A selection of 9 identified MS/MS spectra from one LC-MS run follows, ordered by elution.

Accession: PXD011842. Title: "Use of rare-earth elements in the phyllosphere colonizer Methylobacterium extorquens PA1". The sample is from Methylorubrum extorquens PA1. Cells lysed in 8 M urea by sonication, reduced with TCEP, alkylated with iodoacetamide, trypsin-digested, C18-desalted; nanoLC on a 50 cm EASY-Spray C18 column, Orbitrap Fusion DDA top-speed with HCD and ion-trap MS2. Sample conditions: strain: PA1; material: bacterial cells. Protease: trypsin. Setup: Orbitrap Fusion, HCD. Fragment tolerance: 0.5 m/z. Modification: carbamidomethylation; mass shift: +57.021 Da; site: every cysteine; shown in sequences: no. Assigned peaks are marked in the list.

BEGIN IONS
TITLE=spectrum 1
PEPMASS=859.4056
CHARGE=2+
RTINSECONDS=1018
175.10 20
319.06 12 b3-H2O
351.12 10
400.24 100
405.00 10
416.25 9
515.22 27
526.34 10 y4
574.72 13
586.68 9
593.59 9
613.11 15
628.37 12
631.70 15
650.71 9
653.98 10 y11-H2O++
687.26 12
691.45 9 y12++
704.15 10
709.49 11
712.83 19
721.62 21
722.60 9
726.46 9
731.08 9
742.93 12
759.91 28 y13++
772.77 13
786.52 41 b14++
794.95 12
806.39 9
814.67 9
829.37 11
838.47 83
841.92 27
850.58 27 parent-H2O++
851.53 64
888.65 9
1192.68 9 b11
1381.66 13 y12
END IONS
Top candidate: AQHGGRNPSWTSYEK
Estimated confidence: probable

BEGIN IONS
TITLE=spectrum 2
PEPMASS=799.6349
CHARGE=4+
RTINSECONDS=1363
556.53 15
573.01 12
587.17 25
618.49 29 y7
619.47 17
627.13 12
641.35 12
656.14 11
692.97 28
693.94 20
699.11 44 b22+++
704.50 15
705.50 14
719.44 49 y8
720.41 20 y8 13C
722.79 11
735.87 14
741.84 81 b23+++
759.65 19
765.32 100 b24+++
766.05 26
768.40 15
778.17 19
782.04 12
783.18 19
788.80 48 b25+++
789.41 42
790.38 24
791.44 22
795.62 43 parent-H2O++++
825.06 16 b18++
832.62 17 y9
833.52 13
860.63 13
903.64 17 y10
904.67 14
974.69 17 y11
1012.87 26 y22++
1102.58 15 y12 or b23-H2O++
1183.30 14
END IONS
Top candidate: KPDEAVGSPGPHPAGGGHQTSEQAAITGQGSGGR
Estimated confidence: probable

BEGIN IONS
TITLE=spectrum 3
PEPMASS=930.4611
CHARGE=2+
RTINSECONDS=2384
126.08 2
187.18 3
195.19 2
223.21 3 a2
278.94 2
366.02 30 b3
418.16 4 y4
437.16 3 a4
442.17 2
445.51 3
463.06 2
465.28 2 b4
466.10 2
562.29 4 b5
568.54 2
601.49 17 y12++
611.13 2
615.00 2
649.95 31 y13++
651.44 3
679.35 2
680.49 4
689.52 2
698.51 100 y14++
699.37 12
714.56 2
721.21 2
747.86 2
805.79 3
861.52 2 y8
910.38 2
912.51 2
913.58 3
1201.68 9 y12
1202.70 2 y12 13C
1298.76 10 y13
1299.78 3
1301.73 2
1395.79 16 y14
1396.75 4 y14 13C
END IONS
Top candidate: SYDVPPPGGESLKDTAAR
Estimated confidence: probable

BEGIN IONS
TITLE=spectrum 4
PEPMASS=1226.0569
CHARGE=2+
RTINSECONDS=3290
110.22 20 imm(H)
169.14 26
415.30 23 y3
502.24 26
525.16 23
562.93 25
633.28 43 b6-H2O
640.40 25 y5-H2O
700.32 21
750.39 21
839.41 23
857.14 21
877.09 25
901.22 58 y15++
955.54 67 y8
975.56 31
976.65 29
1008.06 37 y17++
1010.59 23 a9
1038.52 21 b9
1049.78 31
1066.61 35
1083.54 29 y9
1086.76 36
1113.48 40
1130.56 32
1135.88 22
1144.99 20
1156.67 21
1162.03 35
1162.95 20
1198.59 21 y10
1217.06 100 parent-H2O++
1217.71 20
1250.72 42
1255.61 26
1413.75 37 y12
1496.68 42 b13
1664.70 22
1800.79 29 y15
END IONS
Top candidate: GFMTTIHSYTNDQPSLDQMHK
Estimated confidence: probable

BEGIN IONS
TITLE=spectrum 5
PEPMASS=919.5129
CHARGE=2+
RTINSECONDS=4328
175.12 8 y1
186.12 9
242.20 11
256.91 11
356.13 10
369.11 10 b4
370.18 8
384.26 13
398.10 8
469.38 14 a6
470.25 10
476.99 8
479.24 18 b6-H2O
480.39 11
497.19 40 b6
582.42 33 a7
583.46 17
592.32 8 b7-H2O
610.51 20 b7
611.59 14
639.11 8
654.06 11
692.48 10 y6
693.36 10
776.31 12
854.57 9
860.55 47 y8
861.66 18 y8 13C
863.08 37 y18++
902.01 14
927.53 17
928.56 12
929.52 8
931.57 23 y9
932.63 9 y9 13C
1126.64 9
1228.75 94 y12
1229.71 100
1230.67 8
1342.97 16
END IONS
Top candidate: IPGTGALPSLAPAPGTYVR
Estimated confidence: probable

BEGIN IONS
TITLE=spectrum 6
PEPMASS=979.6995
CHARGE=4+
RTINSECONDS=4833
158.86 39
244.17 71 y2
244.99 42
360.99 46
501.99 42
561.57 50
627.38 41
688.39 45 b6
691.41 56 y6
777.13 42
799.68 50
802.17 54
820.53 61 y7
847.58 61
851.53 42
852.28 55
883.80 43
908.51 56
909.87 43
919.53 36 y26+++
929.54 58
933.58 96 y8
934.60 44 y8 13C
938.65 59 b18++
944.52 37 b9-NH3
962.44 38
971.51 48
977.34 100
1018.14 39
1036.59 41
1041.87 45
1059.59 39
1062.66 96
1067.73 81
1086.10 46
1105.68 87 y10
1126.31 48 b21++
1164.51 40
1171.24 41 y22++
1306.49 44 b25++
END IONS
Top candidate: QGIQNFSADEADEVAGKDPDYSSADLSTAIEQGDFPK
Estimated confidence: probable

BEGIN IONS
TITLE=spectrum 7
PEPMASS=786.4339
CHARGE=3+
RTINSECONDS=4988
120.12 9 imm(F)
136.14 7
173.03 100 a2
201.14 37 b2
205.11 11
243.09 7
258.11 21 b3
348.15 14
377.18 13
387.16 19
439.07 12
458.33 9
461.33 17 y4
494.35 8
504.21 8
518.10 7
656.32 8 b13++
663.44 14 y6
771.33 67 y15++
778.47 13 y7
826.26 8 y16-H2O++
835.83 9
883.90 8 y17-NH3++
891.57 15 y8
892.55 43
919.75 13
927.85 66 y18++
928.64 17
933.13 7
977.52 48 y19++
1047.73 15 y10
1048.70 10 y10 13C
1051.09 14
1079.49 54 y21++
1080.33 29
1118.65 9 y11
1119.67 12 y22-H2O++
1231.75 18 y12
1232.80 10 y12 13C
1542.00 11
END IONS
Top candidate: TVGFVANQPLVLAGVLDSDASRK
Estimated confidence: confident

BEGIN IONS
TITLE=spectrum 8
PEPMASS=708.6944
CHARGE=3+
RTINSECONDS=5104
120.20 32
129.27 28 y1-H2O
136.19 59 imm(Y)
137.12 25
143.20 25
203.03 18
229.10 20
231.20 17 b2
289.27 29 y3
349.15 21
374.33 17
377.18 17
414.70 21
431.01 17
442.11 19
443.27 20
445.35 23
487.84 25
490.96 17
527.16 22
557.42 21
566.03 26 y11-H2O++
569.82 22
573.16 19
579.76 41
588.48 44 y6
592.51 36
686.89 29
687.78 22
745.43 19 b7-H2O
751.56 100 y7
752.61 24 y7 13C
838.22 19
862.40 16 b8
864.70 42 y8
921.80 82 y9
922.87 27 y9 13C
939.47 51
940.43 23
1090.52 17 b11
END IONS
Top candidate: TEGSLCDVGGNIGIYSVLAAK
Estimated confidence: probable

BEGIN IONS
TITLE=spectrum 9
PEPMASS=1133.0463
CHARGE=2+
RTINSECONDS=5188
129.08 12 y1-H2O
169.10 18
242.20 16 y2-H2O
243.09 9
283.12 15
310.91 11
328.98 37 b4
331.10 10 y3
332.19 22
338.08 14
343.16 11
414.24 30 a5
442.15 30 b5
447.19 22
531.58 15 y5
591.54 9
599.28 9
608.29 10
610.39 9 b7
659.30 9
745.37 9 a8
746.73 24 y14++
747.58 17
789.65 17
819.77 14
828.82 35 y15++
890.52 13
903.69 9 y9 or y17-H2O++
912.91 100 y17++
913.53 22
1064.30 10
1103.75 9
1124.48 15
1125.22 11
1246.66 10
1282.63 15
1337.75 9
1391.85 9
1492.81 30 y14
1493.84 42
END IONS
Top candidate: DVGGLPAYPNCAFDGEASIALK
Estimated confidence: probable